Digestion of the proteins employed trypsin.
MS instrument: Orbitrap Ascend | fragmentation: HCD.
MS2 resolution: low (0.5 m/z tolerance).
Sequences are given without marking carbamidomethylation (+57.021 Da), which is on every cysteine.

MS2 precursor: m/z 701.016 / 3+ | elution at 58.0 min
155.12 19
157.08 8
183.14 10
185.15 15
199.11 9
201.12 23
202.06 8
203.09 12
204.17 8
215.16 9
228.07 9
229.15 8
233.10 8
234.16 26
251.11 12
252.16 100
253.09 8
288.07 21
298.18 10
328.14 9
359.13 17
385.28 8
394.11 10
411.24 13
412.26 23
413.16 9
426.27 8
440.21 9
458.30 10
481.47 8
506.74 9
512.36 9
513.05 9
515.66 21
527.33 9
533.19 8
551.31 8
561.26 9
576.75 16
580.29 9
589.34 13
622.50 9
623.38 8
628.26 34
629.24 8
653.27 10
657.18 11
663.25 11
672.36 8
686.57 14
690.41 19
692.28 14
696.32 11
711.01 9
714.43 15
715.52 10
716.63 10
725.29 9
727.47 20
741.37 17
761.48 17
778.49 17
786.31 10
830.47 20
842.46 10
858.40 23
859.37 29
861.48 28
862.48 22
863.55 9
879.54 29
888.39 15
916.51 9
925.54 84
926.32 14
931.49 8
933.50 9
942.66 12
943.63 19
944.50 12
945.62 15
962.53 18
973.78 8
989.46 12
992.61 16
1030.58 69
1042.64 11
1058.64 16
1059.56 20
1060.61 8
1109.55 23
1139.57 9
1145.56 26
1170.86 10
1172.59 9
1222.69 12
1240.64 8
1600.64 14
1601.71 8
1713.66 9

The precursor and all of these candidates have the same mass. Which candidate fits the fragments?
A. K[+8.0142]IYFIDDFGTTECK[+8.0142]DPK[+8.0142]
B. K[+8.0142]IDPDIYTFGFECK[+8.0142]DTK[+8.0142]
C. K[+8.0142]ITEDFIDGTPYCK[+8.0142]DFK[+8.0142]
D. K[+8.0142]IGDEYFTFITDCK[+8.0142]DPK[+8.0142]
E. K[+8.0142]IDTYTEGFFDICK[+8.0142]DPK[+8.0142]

Option D. Matched b and y ions stand at 9 for A, 9 for B, 6 for C, 19 for D and 12 for E.

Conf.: 0.99
Peak annotations:
m/z 155.12: y1
m/z 234.16: y2-H2O
m/z 252.16: y2
m/z 440.21: y7++
m/z 551.31: b5
m/z 663.25: y5
m/z 711.01: b12-H2O++
m/z 714.43: b6
m/z 778.49: y6
m/z 861.48: b7
m/z 879.54: y7
m/z 916.51: b15-H2O++
m/z 925.54: b15++
m/z 962.53: b8
m/z 992.61: y8
m/z 1109.55: b9
m/z 1139.57: y9
m/z 1222.69: b10
m/z 1240.64: y10